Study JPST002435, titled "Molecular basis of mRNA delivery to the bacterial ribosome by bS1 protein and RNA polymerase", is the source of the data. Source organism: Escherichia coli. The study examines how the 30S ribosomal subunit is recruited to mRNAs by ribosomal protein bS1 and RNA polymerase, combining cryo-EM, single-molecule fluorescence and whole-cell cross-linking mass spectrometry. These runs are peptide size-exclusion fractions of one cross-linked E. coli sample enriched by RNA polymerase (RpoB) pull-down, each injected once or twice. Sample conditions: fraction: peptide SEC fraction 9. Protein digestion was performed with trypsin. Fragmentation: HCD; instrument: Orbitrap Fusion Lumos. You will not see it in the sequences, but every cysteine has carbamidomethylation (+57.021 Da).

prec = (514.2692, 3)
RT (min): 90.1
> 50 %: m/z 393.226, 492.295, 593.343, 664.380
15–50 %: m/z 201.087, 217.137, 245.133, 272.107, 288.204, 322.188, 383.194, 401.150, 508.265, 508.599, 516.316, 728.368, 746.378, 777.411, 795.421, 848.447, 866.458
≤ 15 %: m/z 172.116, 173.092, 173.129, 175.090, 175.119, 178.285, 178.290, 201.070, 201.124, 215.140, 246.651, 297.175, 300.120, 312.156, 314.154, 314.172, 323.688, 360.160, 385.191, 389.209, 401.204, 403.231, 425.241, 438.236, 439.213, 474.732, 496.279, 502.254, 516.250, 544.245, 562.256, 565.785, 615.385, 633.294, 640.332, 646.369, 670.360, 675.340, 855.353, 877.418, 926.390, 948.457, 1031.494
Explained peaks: 593.343 = y5, 664.380 = y6, 393.226 = y3, 492.295 = y4, 746.378 = b7, 217.137 = a2, 508.599 = precursor-18(3+) M+1, 508.265 = precursor-18(3+), 795.421 = y7, 245.133 = b2, 322.188 = y2, 728.368 = b7-18, 777.411 = y7-18, 848.447 = y8-18, 866.458 = y8, 646.369 = y6-18, 675.340 = b6, 877.418 = b8, 173.092 = int. AT, 389.209 = y7-18(2+), 175.119 = y1, 297.175 = y5(2+), 562.256 = b5, 323.688 = y6-18(2+), 544.245 = b5-18, 1031.494 = b10-18, 173.129 = int. TV-28, 246.651 = y4(2+), 201.124 = int. TV, 948.457 = b9, 360.160 = b3, 215.140 = int. TL
Rank 1: MLDTTLAMATVAFR
Match confidence: 99%
Runners-up: -
Modifications: none
Elemental formula: C67H113N17O20S2
Monoisotopic mass: 1539.7789 Da
Error: +4.4 ppm
Explained intensity: 63%
Backbone bonds with an ion: 11 of 13
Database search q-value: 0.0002
Protein's organism: Escherichia coli